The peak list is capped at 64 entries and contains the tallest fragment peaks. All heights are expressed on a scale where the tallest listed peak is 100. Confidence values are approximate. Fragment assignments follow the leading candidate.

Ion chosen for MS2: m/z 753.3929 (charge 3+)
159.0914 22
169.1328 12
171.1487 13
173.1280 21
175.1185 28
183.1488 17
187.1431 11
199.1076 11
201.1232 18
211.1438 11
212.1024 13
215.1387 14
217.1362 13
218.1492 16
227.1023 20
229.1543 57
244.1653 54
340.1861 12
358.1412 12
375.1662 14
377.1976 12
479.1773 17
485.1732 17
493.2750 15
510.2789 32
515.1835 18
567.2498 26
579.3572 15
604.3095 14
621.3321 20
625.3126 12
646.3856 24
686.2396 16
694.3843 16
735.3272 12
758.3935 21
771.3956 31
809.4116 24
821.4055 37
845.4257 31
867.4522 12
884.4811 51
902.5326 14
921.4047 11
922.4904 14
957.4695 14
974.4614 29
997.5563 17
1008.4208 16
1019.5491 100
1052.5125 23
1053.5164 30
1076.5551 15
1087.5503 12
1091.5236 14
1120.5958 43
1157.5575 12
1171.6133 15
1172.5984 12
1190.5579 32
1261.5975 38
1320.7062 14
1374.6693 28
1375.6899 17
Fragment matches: 218.1492 = y2+ | 493.2750 = y4+ | 621.3321 = y5+ | 758.3935 = y6+ | 845.4257 = y7+ | 974.4614 = y8+ | 1087.5503 = y9+ | 1190.5579 = y10+ | 1261.5975 = y11+ | 1374.6693 = y12+ | 771.3956 = b7+ | 884.4811 = b8+ | 997.5563 = b9+ | 1171.6133 = b11+ | 201.1232 = y2-NH3+ | 604.3095 = y5-NH3+ | 340.1861 = b3-NH3+ | 199.1076 = b4-NH3++ | 377.1976 = b7-H2O++ | 867.4522 = b8-NH3+
Candidate peptides:
1) KIDGQQTIIACIESHQFQAK	secure, 99%
PTMs: none
Mass error: +1.9 ppm
Protein match: F-actin-capping protein subunit alpha (CAPZA2, A0A6J2BC19)
Location: 147-166
Taxon: Zalophus californianus
Residues the ladder does not order: K1-T7, F17-Q18, A19-K20

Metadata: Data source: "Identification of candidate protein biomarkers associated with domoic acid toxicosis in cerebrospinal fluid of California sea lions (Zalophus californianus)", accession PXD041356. Biological source: Zalophus californianus. Conditions of this sample: material: cerebrospinal fluid; setting: stranded animals in rehabilitation, collected post-mortem. Digestion protease: trypsin. The measurements were made on Orbitrap Fusion Lumos.